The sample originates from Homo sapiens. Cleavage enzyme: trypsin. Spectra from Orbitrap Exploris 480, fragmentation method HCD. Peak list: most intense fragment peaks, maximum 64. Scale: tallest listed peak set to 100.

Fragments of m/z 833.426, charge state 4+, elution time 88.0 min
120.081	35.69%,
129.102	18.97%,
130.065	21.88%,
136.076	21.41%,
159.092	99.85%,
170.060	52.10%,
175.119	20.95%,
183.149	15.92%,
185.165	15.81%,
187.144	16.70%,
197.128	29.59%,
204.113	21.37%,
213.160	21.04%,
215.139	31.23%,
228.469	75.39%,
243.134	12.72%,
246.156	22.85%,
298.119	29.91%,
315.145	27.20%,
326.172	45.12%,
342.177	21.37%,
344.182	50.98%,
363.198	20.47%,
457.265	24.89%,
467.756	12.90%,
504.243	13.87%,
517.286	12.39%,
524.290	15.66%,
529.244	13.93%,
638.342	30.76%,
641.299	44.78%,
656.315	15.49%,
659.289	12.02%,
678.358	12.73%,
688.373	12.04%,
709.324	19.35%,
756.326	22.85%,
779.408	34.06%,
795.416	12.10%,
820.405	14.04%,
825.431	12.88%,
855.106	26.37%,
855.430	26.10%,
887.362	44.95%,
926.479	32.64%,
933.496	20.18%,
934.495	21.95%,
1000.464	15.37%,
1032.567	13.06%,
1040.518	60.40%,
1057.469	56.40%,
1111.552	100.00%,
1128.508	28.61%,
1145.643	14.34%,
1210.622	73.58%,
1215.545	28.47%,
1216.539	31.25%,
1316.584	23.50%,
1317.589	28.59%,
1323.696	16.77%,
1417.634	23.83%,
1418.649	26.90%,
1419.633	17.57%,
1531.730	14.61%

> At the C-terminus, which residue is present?
R (arginine).

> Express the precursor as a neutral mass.
The m/z less the proton mass (1.00728), all multiplied by 4, is 3329.675 Da.

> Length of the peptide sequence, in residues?
29 residues.

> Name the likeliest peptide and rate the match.
WQNNLLPSRQFGFIVLTTSAGIMDHEEAR - confident, 99%

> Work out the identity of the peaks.
175.119 is y1+, 246.156 is y2+, 504.243 is y4+, 641.299 is y5+, 756.326 is y6+, 887.362 is y7+, 1000.464 is y8+, 1057.469 is y9+, 529.244 is y9++, 1128.508 is y10+, 1215.545 is y11+, 1316.584 is y12+, 1417.634 is y13+, 709.324 is y13++, 1111.552 is y20++, 315.145 is b2+, 656.315 is b5+, 298.119 is b2-NH3+, 342.177 is int. NNL, 120.081 is F immonium, 159.092 is W immonium, 1216.539 is y11+ M+1, 1317.589 is y12+ M+1, 1418.649 is y13+ M+1

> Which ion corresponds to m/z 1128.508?
mz=1128.508; ion=y10+; description=the last 10 residues (AGIMDHEEAR), charge 1+